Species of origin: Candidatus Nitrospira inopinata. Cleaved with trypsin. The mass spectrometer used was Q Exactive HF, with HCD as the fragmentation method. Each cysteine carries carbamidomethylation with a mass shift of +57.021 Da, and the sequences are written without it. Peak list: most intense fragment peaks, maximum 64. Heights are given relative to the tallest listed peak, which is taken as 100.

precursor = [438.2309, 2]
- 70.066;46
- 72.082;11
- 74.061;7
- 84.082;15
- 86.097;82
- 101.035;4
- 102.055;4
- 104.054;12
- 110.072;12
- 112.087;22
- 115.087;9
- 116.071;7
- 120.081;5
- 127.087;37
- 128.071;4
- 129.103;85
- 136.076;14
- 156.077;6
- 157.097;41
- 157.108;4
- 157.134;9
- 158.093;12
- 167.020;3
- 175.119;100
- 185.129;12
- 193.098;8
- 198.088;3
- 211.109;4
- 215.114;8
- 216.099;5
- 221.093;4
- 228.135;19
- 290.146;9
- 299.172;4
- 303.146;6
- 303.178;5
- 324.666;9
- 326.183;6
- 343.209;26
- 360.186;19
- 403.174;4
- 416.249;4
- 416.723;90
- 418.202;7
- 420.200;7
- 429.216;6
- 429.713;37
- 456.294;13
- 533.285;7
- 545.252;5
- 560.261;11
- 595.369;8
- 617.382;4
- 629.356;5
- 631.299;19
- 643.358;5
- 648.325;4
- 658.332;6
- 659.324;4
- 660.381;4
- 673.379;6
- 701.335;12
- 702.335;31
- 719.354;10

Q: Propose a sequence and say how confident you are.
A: (+43.01)-IAAMRDR
Assignment confidence: very likely, 90%
Other candidates: -

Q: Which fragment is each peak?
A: 175.119 is y(1) | 290.146 is y(2) | 648.325 is y(5) | 324.666 is y(5)++ | 360.186 is y(6)++ | 157.097 is b(1) | 228.135 is b(2) | 299.172 is b(3) | 701.335 is b(6) | 157.108 is y(1)-H2O | 158.093 is y(1)-NH3 | 560.261 is y(4)-NH3 | 631.299 is y(5)-NH3 | 702.335 is y(6)-NH3 | 129.103 is a(1) | 429.713 is parent-NH3++ | 403.174 is int(MRD) | 86.097 is imm(L/I) | 104.054 is imm(M) | 112.087 is imm(R-NH3)

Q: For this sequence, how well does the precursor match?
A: Using the theoretical m/z of 438.2294, one obtains an error of +3.3 ppm.

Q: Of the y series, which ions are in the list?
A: y1, y2, y5 and y6.

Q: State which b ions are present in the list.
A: b1, b2, b3 and b6.

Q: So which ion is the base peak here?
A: m/z 175.119 is due to y(1), that is, the last residue (R), charge 1+.